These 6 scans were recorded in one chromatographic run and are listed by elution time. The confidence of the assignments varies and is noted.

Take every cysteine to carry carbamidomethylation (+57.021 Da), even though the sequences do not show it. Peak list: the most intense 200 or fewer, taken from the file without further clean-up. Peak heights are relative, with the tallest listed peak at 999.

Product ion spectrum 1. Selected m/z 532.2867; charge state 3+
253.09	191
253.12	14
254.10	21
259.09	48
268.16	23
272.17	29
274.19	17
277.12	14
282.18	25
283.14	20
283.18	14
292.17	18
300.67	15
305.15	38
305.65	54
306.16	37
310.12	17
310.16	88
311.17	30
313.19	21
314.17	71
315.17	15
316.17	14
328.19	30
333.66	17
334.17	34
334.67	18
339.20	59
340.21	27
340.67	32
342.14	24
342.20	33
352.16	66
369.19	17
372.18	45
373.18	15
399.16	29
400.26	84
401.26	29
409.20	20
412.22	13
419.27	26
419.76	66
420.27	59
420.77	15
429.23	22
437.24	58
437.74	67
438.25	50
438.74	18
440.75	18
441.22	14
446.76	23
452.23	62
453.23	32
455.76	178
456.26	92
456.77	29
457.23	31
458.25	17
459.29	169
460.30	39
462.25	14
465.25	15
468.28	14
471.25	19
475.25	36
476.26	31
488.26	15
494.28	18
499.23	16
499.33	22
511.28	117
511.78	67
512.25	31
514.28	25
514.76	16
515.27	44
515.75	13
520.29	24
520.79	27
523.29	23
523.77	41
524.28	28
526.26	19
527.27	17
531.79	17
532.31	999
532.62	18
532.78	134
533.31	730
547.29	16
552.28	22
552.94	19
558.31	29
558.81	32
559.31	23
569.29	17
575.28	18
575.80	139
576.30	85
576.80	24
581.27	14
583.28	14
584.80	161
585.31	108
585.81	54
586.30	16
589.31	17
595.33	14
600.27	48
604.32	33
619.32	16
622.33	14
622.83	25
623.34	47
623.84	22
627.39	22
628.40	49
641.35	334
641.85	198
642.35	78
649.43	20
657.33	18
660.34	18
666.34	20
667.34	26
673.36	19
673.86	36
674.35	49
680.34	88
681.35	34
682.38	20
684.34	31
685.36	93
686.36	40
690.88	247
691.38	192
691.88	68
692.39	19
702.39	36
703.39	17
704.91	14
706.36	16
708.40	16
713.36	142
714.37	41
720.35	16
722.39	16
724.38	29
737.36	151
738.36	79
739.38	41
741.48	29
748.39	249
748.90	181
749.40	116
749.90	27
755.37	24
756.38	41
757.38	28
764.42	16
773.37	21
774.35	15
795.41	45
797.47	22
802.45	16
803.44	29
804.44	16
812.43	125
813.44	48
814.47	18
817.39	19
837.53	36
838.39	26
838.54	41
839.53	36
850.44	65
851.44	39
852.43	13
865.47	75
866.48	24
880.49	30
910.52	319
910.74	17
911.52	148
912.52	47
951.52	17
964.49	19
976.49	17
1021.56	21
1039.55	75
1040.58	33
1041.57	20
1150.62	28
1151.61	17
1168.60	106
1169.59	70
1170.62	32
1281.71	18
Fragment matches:
- 313.19: PSK internal
- 314.17: b(3)+
- 328.19: DVI internal
- 342.20: VIE internal
- 372.18: IEE internal
- 373.18: IEE internal 13C
- 446.76: y(6)-H2O++
- 455.76: y(6)++
- 456.26: y(6)++ 13C
- 456.77: y(6)++ 13C2
- 459.29: y(4)+
- 460.30: y(4)+ 13C
- 471.25: VIEE internal
- 511.28: y(7)-H2O++
- 511.78: y(7)-H2O++ 13C
- 520.29: y(7)++
- 520.79: y(7)++ 13C
- 575.80: y(8)-H2O++
- 576.30: y(8)-H2O++ 13C
- 576.80: y(8)-H2O++ 13C2
- 581.27: EPK(+226.08) internal
- 584.80: y(8)++
- 585.31: y(8)++ 13C
- 585.81: y(8)++ 13C2
- 641.35: y(9)++
- 641.85: y(9)++ 13C
- 642.35: y(9)++ 13C2
- 690.88: y(10)++
- 691.38: y(10)++ 13C
- 691.88: y(10)++ 13C2
- 739.38: y(11)-H2O++
- 748.39: y(11)++
- 748.90: y(11)++ 13C
- 749.40: y(11)++ 13C2
- 749.90: y(11)++ 13C3
- 910.52: y(6)+
- 911.52: y(6)+ 13C
- 912.52: y(6)+ 13C2
- 1039.55: y(7)+
- 1168.60: y(8)+
Top candidate: VDVIEEPK(+226.08)PSKK
Posterior probability: 0.85
Alternatives: another sequence or form (0.15)
Mods: biotinylation on K8; Precursor mass error: -3.4 ppm

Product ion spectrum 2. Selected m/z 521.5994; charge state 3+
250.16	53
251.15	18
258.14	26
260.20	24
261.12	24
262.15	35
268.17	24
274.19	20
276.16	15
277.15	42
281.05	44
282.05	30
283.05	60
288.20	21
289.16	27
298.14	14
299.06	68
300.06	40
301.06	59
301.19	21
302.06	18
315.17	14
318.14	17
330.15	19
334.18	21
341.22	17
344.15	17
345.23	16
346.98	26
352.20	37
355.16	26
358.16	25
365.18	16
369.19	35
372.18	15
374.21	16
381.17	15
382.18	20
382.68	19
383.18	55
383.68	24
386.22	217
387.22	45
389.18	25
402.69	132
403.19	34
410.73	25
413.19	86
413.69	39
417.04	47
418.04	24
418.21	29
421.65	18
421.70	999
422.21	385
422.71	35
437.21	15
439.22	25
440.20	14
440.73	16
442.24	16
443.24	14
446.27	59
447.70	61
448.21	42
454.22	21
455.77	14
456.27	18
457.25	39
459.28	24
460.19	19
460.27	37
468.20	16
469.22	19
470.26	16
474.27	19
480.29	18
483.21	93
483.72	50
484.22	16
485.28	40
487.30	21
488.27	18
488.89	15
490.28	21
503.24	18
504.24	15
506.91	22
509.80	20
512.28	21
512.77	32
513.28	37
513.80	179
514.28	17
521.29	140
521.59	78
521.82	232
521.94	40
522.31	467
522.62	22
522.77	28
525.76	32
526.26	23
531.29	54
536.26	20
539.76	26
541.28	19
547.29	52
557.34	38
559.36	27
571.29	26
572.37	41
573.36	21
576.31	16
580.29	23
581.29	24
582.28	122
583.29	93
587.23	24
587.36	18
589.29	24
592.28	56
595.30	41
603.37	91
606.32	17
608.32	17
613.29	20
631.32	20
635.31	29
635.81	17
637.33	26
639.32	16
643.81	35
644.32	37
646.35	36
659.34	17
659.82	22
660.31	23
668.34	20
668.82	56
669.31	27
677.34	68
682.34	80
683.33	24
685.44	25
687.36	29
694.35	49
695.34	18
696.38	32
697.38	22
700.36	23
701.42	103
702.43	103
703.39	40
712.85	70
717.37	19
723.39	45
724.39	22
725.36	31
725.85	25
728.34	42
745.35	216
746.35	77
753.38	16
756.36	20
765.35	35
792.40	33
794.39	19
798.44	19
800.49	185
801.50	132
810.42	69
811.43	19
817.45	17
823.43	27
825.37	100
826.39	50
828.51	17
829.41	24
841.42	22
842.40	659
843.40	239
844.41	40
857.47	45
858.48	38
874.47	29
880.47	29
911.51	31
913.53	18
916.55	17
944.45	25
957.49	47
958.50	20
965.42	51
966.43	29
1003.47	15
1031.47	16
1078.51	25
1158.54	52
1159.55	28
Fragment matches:
- 289.16: y(3)+
- 369.19: y(4)-NH3+
- 386.22: y(4)+
- 387.22: y(4)+ 13C
- 485.28: y(5)+
- 659.82: y(13)-H2O++
- 668.82: y(13)++
- 725.36: y(14)++
- 765.35: b(7)+
- 798.44: y(8)+
- 965.42: b(9)+
- 966.43: b(9)+ 13C
- 1078.51: b(10)+
Top candidate: ILSVQADEAIVPGGR, carrying a calcium ion in place of two protons (+37.947 Da) at an undetermined site
Posterior probability: 0.40
Alternatives: another sequence or form (0.60)

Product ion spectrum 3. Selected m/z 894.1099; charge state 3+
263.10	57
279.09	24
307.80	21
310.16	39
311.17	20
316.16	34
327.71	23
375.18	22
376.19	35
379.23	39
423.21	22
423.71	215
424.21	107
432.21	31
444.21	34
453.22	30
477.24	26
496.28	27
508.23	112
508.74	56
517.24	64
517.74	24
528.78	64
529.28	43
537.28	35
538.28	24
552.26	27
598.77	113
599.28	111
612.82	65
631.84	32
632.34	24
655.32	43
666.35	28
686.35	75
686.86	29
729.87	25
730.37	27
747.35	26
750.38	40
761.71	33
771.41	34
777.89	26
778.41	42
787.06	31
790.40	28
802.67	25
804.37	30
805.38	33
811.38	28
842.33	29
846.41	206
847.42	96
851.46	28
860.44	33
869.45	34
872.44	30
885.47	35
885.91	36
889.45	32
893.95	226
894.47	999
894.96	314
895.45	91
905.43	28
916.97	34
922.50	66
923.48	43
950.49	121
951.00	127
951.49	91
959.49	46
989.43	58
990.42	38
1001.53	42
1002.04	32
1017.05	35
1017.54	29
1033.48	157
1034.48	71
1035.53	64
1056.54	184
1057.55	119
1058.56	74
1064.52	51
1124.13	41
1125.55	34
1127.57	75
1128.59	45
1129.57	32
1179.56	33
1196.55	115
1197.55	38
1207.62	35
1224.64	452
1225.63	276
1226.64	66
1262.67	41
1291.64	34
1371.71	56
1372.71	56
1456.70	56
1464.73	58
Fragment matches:
- 316.16: FPA internal
- 375.18: y(6)++
- 379.23: PAPL internal
- 423.71: y(7)++
- 424.21: y(7)++ 13C
- 444.21: b(7)-H2O++
- 508.23: b(8)-H2O++
- 517.24: b(8)++
- 517.74: b(8)++ 13C
- 528.78: y(9)++
- 529.28: y(9)++ 13C
- 537.28: y(4)+
- 598.77: b(9)++
- 599.28: b(9)++ 13C
- 612.82: y(11)++
- 655.32: b(10)++
- 686.35: y(12)++
- 747.35: b(5)+
- 804.37: b(6)+
- 846.41: y(7)+
- 905.43: b(7)+
- 959.49: y(8)+
- 1033.48: b(8)+
- 1034.48: b(8)+ 13C
- 1056.54: y(9)+
- 1127.57: y(10)+
- 1196.55: b(9)+
- 1197.55: b(9)+ 13C
- 1207.62: y(11)-NH3+
- 1224.64: y(11)+
- 1225.63: y(11)+ 13C
- 1226.64: y(11)+ 13C2
- 1371.71: y(12)+
- 1372.71: y(12)+ 13C
- 1456.70: b(11)+
Top candidate: YK(+226.08)AGTGTQYLFPAPLPPDQYAR
Posterior probability: 0.55
Alternatives: another sequence or form (0.45)

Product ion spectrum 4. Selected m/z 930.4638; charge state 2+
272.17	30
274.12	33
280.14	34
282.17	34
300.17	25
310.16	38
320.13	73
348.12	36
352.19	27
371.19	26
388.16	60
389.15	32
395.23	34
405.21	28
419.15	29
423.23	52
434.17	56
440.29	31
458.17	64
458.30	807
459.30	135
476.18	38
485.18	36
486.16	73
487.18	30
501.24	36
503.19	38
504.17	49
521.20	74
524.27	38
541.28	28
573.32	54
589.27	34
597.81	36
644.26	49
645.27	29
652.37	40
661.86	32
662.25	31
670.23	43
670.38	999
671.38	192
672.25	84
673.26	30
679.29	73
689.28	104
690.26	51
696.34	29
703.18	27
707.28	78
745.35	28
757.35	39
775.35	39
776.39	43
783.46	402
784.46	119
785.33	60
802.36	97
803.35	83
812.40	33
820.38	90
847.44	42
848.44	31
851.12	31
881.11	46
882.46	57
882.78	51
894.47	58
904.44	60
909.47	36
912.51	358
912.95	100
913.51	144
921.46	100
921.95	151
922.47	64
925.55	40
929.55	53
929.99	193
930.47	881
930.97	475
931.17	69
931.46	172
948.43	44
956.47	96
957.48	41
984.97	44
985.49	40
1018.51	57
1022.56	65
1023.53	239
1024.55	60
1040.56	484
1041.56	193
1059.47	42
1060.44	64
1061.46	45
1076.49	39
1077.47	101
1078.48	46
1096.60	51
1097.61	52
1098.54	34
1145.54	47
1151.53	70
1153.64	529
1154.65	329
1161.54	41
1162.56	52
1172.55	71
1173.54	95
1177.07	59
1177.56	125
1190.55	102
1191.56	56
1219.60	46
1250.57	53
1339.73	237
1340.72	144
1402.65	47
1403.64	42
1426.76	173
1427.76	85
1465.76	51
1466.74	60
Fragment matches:
- 274.12: SW internal
- 320.13: b(3)+
- 371.19: LQE internal
- 388.16: NSW internal
- 423.23: LPDP internal
- 434.17: b(4)+
- 440.29: y(4)-H2O+
- 458.30: y(4)+
- 459.30: y(4)+ 13C
- 501.24: NSWL internal
- 503.19: b(5)-H2O+
- 504.17: b(5)-NH3+
- 521.20: b(5)+
- 524.27: PDPIT internal
- 573.32: y(5)+
- 652.37: y(6)-H2O+
- 661.86: y(11)-NH3++
- 670.38: y(6)+
- 671.38: y(6)+ 13C
- 679.29: a(6)+
- 689.28: b(6)-H2O+
- 690.26: b(6)-NH3+
- 707.28: b(6)+
- 783.46: y(7)+
- 784.46: y(7)+ 13C
- 802.36: b(7)-H2O+
- 803.35: b(7)-NH3+
- 820.38: b(7)+
- 912.51: y(8)+
- 913.51: y(8)+ 13C
- 921.46: parent-H2O++
- 921.95: parent-NH3++
- 930.47: parent++
- 930.97: parent++ 13C
- 931.46: parent++ 13C2
- 948.43: b(8)+
- 1022.56: y(9)-H2O+
- 1023.53: y(9)-NH3+
- 1040.56: y(9)+
- 1041.56: y(9)+ 13C
- 1059.47: b(9)-H2O+
- 1060.44: b(9)-NH3+
- 1077.47: b(9)+
- 1078.48: b(9)+ 13C
- 1153.64: y(10)+
- 1154.65: y(10)+ 13C
- 1162.56: a(10)+
- 1172.55: b(10)-H2O+
- 1173.54: b(10)-NH3+
- 1190.55: b(10)+
- 1191.56: b(10)+ 13C
- 1339.73: y(11)+
- 1402.65: b(12)+
- 1403.64: b(12)+ 13C
- 1426.76: y(12)+
- 1427.76: y(12)+ 13C
Top candidate: FGN(+0.98)NSWLQELPDPITK
Posterior probability: 0.90
Mods: deamidation on N3; Precursor mass error: +1.6 ppm

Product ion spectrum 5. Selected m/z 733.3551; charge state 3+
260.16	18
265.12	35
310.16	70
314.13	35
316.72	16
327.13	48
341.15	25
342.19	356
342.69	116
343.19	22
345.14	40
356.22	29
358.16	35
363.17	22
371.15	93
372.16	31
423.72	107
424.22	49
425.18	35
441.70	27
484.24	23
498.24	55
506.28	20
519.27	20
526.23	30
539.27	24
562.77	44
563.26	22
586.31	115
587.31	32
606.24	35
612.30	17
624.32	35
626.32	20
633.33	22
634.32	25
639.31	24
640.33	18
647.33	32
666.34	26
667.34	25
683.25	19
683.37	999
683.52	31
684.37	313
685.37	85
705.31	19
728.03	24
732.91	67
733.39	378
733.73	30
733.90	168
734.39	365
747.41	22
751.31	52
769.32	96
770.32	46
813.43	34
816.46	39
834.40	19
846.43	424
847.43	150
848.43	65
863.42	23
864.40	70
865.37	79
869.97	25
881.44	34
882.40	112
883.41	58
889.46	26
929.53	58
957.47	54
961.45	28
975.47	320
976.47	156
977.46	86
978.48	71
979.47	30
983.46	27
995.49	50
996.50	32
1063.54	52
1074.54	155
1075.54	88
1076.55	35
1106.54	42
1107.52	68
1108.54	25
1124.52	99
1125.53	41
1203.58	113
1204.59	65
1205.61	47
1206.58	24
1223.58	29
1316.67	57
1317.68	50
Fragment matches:
- 327.13: b(3)-H2O+
- 342.19: y(4)++
- 342.69: y(4)++ 13C
- 343.19: y(4)++ 13C2
- 345.14: b(3)+
- 356.22: LLE internal
- 358.16: EVE internal
- 363.17: TFN internal
- 423.72: y(5)++
- 424.22: y(5)++ 13C
- 526.23: TFNY internal
- 586.31: y(3)+
- 587.31: y(3)+ 13C
- 666.34: y(4)-NH3+
- 683.37: y(4)+
- 684.37: y(4)+ 13C
- 685.37: y(4)+ 13C2
- 751.31: b(6)-H2O+
- 769.32: b(6)+
- 770.32: b(6)+ 13C
- 846.43: y(5)+
- 847.43: y(5)+ 13C
- 848.43: y(5)+ 13C2
- 864.40: b(7)-H2O+
- 865.37: b(7)-NH3+
- 882.40: b(7)+
- 883.41: b(7)+ 13C
- 957.47: y(6)-H2O+
- 975.47: y(6)+
- 976.47: y(6)+ 13C
- 977.46: b(8)-H2O+
- 978.48: b(8)-H2O+ 13C
- 995.49: b(8)+
- 996.50: b(8)+ 13C
- 1074.54: y(7)+
- 1075.54: y(7)+ 13C
- 1076.55: y(7)+ 13C2
- 1124.52: b(9)+
- 1125.53: b(9)+ 13C
- 1203.58: y(8)+
- 1204.59: y(8)+ 13C
- 1206.58: b(10)-NH3+
- 1223.58: b(10)+
- 1316.67: y(9)+
- 1317.68: y(9)+ 13C
Top candidate: DQTFNYLLEVEYPGK(+226.08)R
Posterior probability: 0.90
Mods: biotinylation on K15; Precursor mass error: -3.6 ppm

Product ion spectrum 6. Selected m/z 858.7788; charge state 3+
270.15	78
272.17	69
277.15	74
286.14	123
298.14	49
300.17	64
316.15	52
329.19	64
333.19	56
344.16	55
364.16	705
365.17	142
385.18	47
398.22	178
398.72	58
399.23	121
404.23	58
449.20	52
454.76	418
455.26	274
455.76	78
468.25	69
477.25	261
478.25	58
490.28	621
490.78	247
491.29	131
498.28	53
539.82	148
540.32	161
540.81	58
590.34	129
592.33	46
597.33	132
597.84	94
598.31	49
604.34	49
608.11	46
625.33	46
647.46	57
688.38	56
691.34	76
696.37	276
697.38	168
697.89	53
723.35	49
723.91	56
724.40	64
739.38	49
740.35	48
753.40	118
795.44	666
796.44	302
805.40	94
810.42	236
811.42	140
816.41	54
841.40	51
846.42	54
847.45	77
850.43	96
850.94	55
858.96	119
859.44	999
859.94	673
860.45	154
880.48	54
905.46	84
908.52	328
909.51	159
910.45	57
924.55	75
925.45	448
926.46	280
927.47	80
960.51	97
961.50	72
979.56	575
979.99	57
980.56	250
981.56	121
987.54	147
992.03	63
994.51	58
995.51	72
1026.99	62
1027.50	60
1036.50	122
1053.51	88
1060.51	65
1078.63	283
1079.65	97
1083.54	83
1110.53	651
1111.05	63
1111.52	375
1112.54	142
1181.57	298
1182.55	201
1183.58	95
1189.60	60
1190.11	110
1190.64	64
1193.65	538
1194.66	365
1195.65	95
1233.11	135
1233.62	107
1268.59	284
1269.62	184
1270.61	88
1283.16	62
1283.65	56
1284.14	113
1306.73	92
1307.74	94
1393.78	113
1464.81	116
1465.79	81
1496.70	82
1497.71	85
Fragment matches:
- 277.15: YL internal
- 286.14: AVD internal
- 298.14: DLS-H2O internal
- 316.15: DLS internal
- 344.16: SAGQ internal
- 364.16: y(3)+
- 365.17: y(3)+ 13C
- 398.22: b(7)++
- 398.72: b(7)++ 13C
- 399.23: LAVD internal
- 454.76: b(8)++
- 455.26: b(8)++ 13C
- 455.76: b(8)++ 13C2
- 477.25: y(4)+
- 478.25: y(4)+ 13C
- 490.28: b(9)++
- 490.78: b(9)++ 13C
- 491.29: b(9)++ 13C2
- 539.82: b(10)++
- 540.32: b(10)++ 13C
- 590.34: y(5)+
- 597.33: b(11)++
- 688.38: b(13)-H2O++
- 691.34: y(13)++
- 696.37: b(6)+
- 697.38: b(13)++
- 723.91: b(14)-H2O++
- 724.40: b(14)-NH3++
- 740.35: y(14)-NH3++
- 753.40: y(6)+
- 795.44: b(7)+
- 796.44: b(7)+ 13C
- 810.42: y(7)+
- 811.42: y(7)+ 13C
- 908.52: b(8)+
- 925.45: y(8)+
- 926.46: y(8)+ 13C
- 927.47: y(8)+ 13C2
- 979.56: b(9)+
- 980.56: b(9)+ 13C
- 981.56: b(9)+ 13C2
- 1053.51: y(9)+
- 1078.63: b(10)+
- 1110.53: y(10)+
- 1111.52: y(10)+ 13C
- 1181.57: y(11)+
- 1193.65: b(11)+
- 1194.66: b(11)+ 13C
- 1268.59: y(12)+
- 1306.73: b(12)+
- 1307.74: b(12)+ 13C
- 1393.78: b(13)+
- 1464.81: b(14)+
- 1496.70: y(14)+
- 1497.71: y(14)+ 13C
Top candidate: DRPDLVVLAVDLSAGQN(+0.98)GYLICGK
Posterior probability: 0.99
Mods: deamidation on N17; Precursor mass error: -0.5 ppm

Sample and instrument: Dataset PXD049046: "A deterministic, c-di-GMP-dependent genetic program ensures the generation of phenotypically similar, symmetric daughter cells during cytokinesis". Source species: Myxococcus xanthus. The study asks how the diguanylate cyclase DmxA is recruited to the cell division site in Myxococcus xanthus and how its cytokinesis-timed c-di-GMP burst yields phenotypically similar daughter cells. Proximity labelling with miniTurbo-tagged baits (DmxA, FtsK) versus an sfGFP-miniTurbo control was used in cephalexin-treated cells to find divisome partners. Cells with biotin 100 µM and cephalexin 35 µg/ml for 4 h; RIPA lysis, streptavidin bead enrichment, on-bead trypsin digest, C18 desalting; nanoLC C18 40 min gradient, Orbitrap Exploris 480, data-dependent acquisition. Conditions of this sample: material: cells; treatment: biotin 100 µM and cephalexin 35 µg/ml; time: 4 h; medium: 1% CTT liquid medium; extract: streptavidin enrichment of biotinylated proteins, on-bead tryptic digest. Digest: trypsin. MS2 spectra: HCD, acquired on Orbitrap Exploris 480.